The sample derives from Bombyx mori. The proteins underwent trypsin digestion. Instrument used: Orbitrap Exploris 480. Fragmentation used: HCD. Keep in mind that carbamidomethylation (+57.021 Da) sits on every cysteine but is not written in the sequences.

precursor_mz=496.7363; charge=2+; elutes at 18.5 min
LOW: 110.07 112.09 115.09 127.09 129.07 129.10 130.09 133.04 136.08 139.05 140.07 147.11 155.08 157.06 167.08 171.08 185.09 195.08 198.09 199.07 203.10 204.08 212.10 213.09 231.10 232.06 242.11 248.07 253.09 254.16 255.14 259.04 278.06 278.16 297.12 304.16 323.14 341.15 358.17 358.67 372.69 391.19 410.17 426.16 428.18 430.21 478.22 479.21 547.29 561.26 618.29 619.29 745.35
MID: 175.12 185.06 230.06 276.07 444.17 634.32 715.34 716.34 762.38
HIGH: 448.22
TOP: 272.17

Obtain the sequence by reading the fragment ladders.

The 2+ precursor ion, m/z 496.7363, has neutral mass 991.458 Da.

From a start of water plus a proton (19.018), the y ions read from the C-terminal end:
y1 175.12: +156.10 = R
y2 304.16: +129.04 = E
y3 391.19: +87.03 = S
y4 448.22: +57.03 = G
y5 547.29: +99.07 = V
y6 634.32: +87.03 = S
y7 762.38: +128.06 = Q
Last y ion to whole peptide (MH+): 230.09 = a mass that would fit E + T

Together the steps give (230.09 Da)QSVGSER, with each open stretch written as its mass.

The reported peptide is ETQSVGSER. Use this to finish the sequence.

230.09 = ET (calculated 230.090)
Its calculated mass is 991.457 Da, and the precursor gives 991.458.

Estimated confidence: 0.99
Ions assigned:
- y4, 448.22
- y6, 634.32
- y1, 175.12
- y7, 762.38
- y5, 547.29
- y7-18^2+, 372.69
- y7-17, 745.35
- b2-18, 213.09
- b3-18, 341.15
- b4-18, 428.18
- a2, 203.10
- b2, 231.10
- y3, 391.19
- y2, 304.16
- y4-18, 430.21
- Imm-R-17, 112.09